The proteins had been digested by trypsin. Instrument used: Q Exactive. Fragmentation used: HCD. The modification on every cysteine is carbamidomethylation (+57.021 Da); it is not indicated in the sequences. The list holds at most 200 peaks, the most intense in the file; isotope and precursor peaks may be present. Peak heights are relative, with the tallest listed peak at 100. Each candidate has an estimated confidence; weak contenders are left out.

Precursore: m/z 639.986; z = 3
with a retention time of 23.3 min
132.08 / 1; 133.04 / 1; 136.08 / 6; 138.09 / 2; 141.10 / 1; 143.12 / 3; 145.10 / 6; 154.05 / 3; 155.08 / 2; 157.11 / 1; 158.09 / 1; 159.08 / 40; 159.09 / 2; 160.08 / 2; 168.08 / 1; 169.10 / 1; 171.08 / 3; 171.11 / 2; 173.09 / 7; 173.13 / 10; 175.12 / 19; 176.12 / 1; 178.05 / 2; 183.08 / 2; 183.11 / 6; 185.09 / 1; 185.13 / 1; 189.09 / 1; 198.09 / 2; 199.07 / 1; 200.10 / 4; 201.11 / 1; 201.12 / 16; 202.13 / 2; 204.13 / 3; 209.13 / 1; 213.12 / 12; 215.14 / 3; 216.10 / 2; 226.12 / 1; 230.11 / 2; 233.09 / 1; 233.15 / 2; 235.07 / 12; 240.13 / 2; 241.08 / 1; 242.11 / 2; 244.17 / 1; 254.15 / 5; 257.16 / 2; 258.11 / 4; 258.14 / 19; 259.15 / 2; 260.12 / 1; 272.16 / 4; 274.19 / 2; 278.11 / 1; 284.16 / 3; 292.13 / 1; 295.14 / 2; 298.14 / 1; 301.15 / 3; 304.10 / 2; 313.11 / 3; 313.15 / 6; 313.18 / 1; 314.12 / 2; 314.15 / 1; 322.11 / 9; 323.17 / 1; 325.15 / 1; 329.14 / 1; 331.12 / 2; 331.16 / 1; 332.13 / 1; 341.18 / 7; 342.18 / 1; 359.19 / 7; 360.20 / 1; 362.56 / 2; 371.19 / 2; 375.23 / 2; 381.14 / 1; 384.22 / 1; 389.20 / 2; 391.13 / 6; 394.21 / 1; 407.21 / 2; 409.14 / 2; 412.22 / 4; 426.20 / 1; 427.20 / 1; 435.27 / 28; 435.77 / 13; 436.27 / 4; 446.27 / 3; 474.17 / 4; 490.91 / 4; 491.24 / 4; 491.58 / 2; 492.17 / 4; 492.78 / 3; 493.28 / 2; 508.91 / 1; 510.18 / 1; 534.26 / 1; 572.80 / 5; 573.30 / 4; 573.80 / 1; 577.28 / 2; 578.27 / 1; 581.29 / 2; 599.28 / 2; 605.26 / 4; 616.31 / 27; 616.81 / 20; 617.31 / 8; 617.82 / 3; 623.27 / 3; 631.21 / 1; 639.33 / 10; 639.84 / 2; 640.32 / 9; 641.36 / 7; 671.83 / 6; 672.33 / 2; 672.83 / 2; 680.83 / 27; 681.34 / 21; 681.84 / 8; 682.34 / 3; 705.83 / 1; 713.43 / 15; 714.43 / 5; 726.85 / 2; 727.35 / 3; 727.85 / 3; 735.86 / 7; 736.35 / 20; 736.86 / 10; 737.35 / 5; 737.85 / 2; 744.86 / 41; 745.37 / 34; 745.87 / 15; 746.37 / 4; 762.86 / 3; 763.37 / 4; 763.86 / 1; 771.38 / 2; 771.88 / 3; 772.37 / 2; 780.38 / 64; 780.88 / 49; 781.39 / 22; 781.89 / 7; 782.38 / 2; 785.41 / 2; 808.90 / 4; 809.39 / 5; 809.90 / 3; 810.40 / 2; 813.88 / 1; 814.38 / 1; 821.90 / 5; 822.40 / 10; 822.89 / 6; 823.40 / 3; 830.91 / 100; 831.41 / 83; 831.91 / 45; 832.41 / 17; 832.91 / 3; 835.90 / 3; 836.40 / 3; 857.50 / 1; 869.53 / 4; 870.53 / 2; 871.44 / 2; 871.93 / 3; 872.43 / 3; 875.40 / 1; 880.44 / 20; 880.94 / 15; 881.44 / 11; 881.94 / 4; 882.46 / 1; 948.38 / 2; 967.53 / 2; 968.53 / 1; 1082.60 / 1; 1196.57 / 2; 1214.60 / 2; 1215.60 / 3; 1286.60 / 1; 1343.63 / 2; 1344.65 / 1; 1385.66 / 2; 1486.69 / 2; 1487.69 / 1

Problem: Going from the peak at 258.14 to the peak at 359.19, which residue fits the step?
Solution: They sit 101.05 apart, and that matches threonine (T) (residue mass 101.05).

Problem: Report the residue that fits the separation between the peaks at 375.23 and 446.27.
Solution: Gap of 71.04 observed, consistent with residue mass 71.04 for alanine (A).

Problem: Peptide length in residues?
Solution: The peptide has 18 residues.

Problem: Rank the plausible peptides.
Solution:
1. SAVTAQESCDRPGLATVR - 99%

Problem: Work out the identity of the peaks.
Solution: {"175.12": "y1", "274.19": "y2", "375.23": "y3", "446.27": "y4", "713.43": "y7", "869.53": "y8", "435.27": "y8^2", "492.78": "y9^2", "572.80": "y10^2", "616.31": "y11^2", "680.83": "y12^2", "744.86": "y13^2", "780.38": "y14^2", "830.91": "y15^2", "880.44": "y16^2", "159.08": "b2", "258.14": "b3", "359.19": "b4", "157.11": "y1-18", "158.09": "y1-17", "257.16": "y2-17", "967.53": "y9-17", "1214.60": "y11-17", "1343.63": "y12-17", "671.83": "y12-18^2", "735.86": "y13-18^2", "736.35": "y13-17^2", "771.38": "y14-18^2", "771.88": "y14-17^2", "821.90": "y15-18^2", "822.40": "y15-17^2", "871.44": "y16-18^2", "871.93": "y16-17^2", "240.13": "b3-18", "341.18": "b4-18", "412.22": "b5-18", "813.88": "b16-18^2", "143.12": "int. AV-28", "145.10": "int. TA-28", "155.08": "int. PG", "171.11": "int. AV", "173.09": "int. TA", "173.13": "int. VT-28", "183.11": "int. VT-18", "185.13": "int. LA", "200.10": "int. AQ", "201.12": "int. VT", "230.11": "int. QE-28", "254.15": "int. AVT-18", "258.11": "int. QE", "272.16": "int. AVT", "301.15": "int. TAQ", "329.14": "int. AQE", "133.04": "imm(C(cam))", "160.08": "b2 isotope", "176.12": "y1 isotope", "201.11": "int. AQ isotope", "202.13": "int. VT isotope", "259.15": "b3 isotope", "342.18": "b4-18 isotope", "360.20": "b4 isotope", "435.77": "y8^2 isotope", "436.27": "y8^2 2nd isotope", "493.28": "y9^2 isotope", "573.30": "y10^2 isotope", "573.80": "y10^2 2nd isotope", "616.81": "y11^2 isotope", "617.31": "y11^2 2nd isotope", "617.82": "y11^2 3rd isotope", "672.33": "y12-18^2 isotope", "672.83": "y12-18^2 2nd isotope", "681.34": "y12^2 isotope", "681.84": "y12^2 2nd isotope", "682.34": "y12^2 3rd isotope", "714.43": "y7 isotope", "736.86": "y13-17^2 isotope", "737.35": "y13-17^2 2nd isotope", "737.85": "y13-17^2 3rd isotope", "745.37": "y13^2 isotope", "745.87": "y13^2 2nd isotope", "746.37": "y13^2 3rd isotope", "772.37": "y14-17^2 isotope", "780.88": "y14^2 isotope", "781.39": "y14^2 2nd isotope", "781.89": "y14^2 3rd isotope", "814.38": "b16-18^2 isotope", "822.89": "y15-17^2 isotope", "823.40": "y15-17^2 2nd isotope", "831.41": "y15^2 isotope", "831.91": "y15^2 2nd isotope", "832.41": "y15^2 3rd isotope", "870.53": "y8 isotope", "872.43": "y16-17^2 isotope", "880.94": "y16^2 isotope", "881.44": "y16^2 2nd isotope", "881.94": "y16^2 3rd isotope", "968.53": "y9-17 isotope", "1344.65": "y12-17 isotope"}

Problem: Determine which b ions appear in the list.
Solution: b2, b3 and b4.

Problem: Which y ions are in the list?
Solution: y1, y2, y3, y4, y7, y8, y9, y10, y11, y12, y13, y14, y15 and y16.